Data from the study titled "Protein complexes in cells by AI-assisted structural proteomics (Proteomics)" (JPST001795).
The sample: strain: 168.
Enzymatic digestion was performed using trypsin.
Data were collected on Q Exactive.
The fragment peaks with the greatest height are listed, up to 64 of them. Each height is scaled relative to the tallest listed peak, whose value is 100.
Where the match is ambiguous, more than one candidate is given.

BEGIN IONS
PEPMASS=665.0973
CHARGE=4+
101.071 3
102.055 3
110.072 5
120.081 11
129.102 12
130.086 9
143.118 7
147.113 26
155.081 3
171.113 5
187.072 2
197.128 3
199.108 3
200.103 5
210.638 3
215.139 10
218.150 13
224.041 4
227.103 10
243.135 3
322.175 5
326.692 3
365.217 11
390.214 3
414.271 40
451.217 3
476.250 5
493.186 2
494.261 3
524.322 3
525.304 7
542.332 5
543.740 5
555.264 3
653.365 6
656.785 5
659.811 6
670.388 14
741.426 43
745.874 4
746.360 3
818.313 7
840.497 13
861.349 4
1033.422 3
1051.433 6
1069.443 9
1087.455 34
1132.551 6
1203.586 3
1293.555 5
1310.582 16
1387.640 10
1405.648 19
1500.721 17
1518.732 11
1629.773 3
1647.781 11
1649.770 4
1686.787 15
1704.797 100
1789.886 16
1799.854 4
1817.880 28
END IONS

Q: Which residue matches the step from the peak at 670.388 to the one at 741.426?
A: The gap is 71.038, which matches alanine (A), residue mass 71.037.

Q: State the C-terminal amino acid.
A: K (lysine).

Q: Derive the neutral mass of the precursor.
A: Applying (m/z − 1.00728) × 4 yields 2656.360 Da.

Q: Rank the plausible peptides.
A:
* FGGGVHTPELHADSLEGLVAQQPGIK [firm, 99%]

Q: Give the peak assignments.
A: y1 (147.11) | y4 (414.27) | y5 (542.33) | y6 (670.39) | y7 (741.43) | y8 (840.50) | b6 (555.26) | b11 (1132.55) | b12 (1203.59) | b13(2+) (659.81) | b14 (1405.65) | b15 (1518.73) | b16 (1647.78) | b17 (1704.80) | b18 (1817.88) | y1-18 (129.10) | y1-17 (130.09) | y5-17 (525.30) | y6-17 (653.37) | b14-18 (1387.64) | b15-18 (1500.72) | b16-18 (1629.77) | b17-18 (1686.79) | a18 (1789.89) | int GL-28 (143.12) | int PG (155.08) | int GL (171.11) | int AD (187.07) | int TP (199.11) | int AQ (200.10) | int EL-28 (215.14) | int PE (227.10) | int EL (243.14) | Imm-Q (101.07) | Imm-E (102.06) | Imm-H (110.07) | Imm-F (120.08)